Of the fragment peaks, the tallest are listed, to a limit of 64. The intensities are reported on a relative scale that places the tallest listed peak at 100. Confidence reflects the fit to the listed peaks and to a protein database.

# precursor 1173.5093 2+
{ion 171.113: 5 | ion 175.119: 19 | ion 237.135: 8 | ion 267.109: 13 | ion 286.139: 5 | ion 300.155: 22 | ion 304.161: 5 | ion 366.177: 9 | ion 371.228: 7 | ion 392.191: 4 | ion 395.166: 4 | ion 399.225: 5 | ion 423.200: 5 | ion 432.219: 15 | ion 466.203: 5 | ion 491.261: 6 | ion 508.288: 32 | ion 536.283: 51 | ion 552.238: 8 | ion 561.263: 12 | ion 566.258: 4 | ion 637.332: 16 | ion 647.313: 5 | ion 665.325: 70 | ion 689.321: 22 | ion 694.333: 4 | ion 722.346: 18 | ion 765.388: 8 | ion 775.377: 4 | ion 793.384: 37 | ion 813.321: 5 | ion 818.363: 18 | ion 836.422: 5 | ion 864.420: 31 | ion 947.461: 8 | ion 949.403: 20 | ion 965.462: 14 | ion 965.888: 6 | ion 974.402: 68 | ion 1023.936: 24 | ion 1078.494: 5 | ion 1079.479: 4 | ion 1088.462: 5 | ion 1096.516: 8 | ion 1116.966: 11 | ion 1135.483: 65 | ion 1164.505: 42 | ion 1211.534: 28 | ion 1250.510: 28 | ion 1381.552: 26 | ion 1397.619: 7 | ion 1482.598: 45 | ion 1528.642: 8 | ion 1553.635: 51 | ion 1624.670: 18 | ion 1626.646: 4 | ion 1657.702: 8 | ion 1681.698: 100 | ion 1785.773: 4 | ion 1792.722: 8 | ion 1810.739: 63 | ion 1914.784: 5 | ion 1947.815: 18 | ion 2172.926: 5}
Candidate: IGEVHEGAATMDWMEQEQER
Probability correct: 99%
Alternative assignments: -
Formula: C97H148N28O36S2
Theoretical neutral mass: 2345.0052 Da
Precursor error: -0.5 ppm
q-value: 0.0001
Neutral mass: 2345.004 Da
Annotated peaks: 171.113 is b2; 175.119 is y1; 237.135 is int(VH); 267.109 is int(HE); 286.139 is int(GEV); 300.155 is b3; 304.161 is y2; 366.177 is int(EVH); 371.228 is a4; 395.166 is int(HEGA); 399.225 is b4; 423.200 is int(GEVH); 432.219 is y3; 508.288 is a5; 536.283 is b5; 561.263 is y4; 637.332 is a6; 647.313 is b6-H2O; 665.325 is b6; 689.321 is y5; 722.346 is b7; 765.388 is a8; 775.377 is b8-H2O; 793.384 is b8; 818.363 is y6; 836.422 is a9; 864.420 is b9; 947.461 is b10-H2O; 949.403 is y7; 965.462 is b10; 965.888 is y16-NH3(2+); 974.402 is y16(2+); 1023.936 is y17(2+); 1078.494 is b11-H2O; 1088.462 is y18(2+); 1096.516 is b11; 1116.966 is y19(2+); 1135.483 is y8; 1164.505 is prec-H2O(2+); 1211.534 is b12; 1250.510 is y9; 1381.552 is y10; 1397.619 is b13; 1482.598 is y11; 1528.642 is b14; 1553.635 is y12; 1624.670 is y13; 1657.702 is b15; 1681.698 is y14; 1792.722 is y15-H2O; 1810.739 is y15; 1914.784 is b17

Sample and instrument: The biological material was derived from Methylocystis hydrogenophila. Recorded for this sample: strain: SC2; material: cells. The digest was prepared with trypsin. Acquired on Q Exactive.